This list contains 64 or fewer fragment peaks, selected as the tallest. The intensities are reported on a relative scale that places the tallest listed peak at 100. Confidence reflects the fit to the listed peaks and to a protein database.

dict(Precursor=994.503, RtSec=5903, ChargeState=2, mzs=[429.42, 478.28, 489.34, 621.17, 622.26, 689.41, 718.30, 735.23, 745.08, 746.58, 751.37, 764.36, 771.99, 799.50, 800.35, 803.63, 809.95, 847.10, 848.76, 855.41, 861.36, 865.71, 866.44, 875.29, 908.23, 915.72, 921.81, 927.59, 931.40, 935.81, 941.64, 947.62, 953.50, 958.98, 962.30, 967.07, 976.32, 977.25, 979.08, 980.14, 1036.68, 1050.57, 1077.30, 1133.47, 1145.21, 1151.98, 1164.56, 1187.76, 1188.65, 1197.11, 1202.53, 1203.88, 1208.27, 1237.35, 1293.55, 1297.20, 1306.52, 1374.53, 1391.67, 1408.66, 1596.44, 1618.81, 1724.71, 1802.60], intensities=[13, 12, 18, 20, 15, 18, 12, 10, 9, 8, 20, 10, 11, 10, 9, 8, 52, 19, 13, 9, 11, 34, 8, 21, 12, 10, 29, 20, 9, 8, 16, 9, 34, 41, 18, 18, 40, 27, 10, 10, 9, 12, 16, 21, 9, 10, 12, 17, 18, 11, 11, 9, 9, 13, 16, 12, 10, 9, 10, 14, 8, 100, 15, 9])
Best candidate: (cam)-QAIPLDENEGIYVQDVK [0.85]
Mods: carbamidomethylation on the N-terminus | Chemical formula: C87H138N22O31 | Source protein: Major vault protein (MVP, A0A8C0SNT7) | Location: 378-394 | Protein's organism: Canis lupus | Measured neutral mass: 1986.991 Da | Order not fixed by the main ion series: Q1-A2, P4-L5, E9-I11, Y12-V13, Q14-K17
Annotated peaks: y4+ 489.34; y6+ 751.37; y14++ 809.95; y15++ 866.44; y9+ 1050.57; y10+ 1164.56; y11+ 1293.55; y12-NH3+ 1391.67; y12+ 1408.66; y14+ 1618.81; b15-H2O+ 1724.71

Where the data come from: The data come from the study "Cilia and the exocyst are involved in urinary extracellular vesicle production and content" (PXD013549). The specimen is from Canis lupus familiaris. Recorded for this sample: strain: MDCK; material: extracellular vesicles from conditioned medium; medium: MEM with 5% exosome-depleted FBS; extract: ultracentrifugation pellet, tryptic digest. Protein cleavage by trypsin. MS used: LTQ Orbitrap Elite. The fragment scans are low resolution (about ±0.5 m/z).